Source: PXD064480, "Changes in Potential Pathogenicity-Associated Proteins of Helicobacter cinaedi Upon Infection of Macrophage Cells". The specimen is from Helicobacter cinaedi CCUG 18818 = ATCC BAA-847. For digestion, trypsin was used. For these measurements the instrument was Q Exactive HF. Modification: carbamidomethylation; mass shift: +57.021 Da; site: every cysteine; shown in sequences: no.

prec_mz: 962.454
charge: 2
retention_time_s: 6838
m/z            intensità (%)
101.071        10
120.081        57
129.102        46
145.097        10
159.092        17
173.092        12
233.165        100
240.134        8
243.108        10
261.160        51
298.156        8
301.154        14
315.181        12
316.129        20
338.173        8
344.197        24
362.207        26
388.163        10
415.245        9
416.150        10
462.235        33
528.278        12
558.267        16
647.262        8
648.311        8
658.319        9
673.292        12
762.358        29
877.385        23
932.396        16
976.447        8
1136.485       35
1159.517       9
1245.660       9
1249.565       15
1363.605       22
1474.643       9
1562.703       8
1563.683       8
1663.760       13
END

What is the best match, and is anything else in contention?
FITAQNICVDGGWKEW
Conf.: high, 99%
Competing matches: none found

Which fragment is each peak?
233.165 a_2 | 120.081 Imm-F | 261.160 b_2 | 1136.485 y_9 | 462.235 y_3 | 762.358 y_6 | 362.207 b_3 | 344.197 b_3-H2O | 877.385 y_7 | 1363.605 y_11 | 316.129 y_2-H2O | 159.092 Imm-W | 1249.565 y_10 | 1663.760 y_14 | 173.092 TA internal | 315.181 WK internal | 145.097 TA-CO internal | 243.108 QN internal | 101.071 Imm-Q | 388.163 NIC internal | 1474.643 y_12-NH3 | 658.319 b_6-NH3 | 976.447 y_8 | 648.311 y_4 | 1562.703 y_13

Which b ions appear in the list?
b2 and b3.

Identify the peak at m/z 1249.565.
m/z 1249.565 is labelled y_10, which refers to the last 10 residues (ICVDGGWKEW), charge 1+.

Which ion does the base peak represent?
m/z 233.165 corresponds to a_2, i.e. the first 2 residues (FI), charge 1+, minus CO.